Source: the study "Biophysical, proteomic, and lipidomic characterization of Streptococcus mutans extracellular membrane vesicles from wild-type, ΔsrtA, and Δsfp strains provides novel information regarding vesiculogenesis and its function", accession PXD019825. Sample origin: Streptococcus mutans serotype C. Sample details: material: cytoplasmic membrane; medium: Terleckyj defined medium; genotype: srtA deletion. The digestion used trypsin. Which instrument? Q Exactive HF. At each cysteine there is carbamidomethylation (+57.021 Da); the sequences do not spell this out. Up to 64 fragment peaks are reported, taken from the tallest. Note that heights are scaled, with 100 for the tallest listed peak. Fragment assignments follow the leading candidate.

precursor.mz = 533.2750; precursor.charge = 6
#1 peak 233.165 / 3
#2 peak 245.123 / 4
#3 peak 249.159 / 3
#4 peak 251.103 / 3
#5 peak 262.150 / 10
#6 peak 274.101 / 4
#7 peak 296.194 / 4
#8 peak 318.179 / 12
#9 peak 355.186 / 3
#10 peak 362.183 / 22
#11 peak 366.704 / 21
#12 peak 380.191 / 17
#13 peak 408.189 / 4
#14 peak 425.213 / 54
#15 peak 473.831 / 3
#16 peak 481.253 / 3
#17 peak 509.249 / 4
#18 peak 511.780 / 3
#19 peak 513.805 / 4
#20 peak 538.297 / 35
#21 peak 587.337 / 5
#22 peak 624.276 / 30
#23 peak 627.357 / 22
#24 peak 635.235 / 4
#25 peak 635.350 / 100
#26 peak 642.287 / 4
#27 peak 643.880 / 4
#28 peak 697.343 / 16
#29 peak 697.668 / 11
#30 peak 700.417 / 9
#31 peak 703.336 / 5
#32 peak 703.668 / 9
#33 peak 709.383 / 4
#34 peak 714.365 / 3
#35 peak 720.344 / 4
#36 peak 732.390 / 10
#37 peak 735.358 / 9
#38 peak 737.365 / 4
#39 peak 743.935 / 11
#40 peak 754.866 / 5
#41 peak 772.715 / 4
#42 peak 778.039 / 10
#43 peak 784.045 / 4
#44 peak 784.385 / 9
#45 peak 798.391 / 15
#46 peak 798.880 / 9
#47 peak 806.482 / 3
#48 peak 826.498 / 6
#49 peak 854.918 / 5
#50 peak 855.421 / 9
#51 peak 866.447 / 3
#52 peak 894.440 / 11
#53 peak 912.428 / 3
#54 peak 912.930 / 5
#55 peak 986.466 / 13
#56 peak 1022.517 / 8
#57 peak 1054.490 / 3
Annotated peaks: y5 (635.350) | y3 (425.213) | y4 (538.297) | b5-H2O (624.276) | b3-H2O (362.183) | y6++ (366.704) | b3 (380.191) | y5++ (318.179) | y2 (262.150) | b17+++ isotope (703.668) | b19+++ isotope (784.385) | y25+++ (1022.517) | b17+++ (703.336) | b4-H2O (509.249) | b6-H2O (737.365) | b19+++ (784.045) | b5 (642.287) | y2-NH3 (245.123) | y3-NH3 (408.189) | int YS (251.103)
Peptide call: ELHFDISDEELKHRQETIELPPLYSR (high, 90%)
Formula: C142H220N38O46; Calculated monoisotopic mass: 3193.6044 Da; Cleavages seen: 10 of 25; Protein match: Dihydroxy-acid dehydratase (ilvD, Q8DRT7); Observed mass: 3193.606 Da